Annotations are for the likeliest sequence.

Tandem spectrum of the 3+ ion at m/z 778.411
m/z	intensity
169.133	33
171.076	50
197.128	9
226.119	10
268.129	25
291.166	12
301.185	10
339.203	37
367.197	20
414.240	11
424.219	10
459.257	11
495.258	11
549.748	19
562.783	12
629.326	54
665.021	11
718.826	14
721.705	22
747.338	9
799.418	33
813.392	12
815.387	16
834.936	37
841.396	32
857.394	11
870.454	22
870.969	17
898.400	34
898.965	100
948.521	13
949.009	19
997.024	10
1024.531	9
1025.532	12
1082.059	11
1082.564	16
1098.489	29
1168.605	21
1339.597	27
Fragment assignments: 291.166 y3 +GSK, 459.257 y5 +PA, 629.326 y7 +P(ox)G, 815.387 y9 +GE, 799.418 y18^2, 834.936 y19^2 +A, 870.454 y20^2 +A, 898.965 y21^2 +G, 997.024 y23^2 +PV, 1025.532 y24^2 +G, 1082.059 y25^2 +P(ox), 721.705 y25^3, 226.119 internal-GPA, 268.129 internal-P(ox)GP, 367.197 internal-P(ox)GPV, 424.219 internal-P(ox)GPVG, 495.258 internal-P(ox)GPVGA, 1082.564 y25^2 M+1
Hits:
- GIP(ox)GPVGAAGATGARGLVGEP(ox)GPAGSK | 40%

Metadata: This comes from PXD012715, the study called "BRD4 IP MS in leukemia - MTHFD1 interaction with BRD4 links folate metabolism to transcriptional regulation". Source organism: Homo sapiens. Nuclear extracts immunopurified with anti-BRD4 or IgG resin; on-bead Lys-C/glycine protease digest, reduction, alkylation, trypsin digestion; nanoLC (UltiMate 3000 RSLC) Q Exactive, data-dependent top-12 HCD. Recorded for this sample: material: nuclear extract of leukemia cells; treatment: IgG control pull-down; extract: BRD4 immunopurification, on-bead digest. The enzyme used for digestion was trypsin. The spectra come from Q Exactive, and fragmentation was by HCD.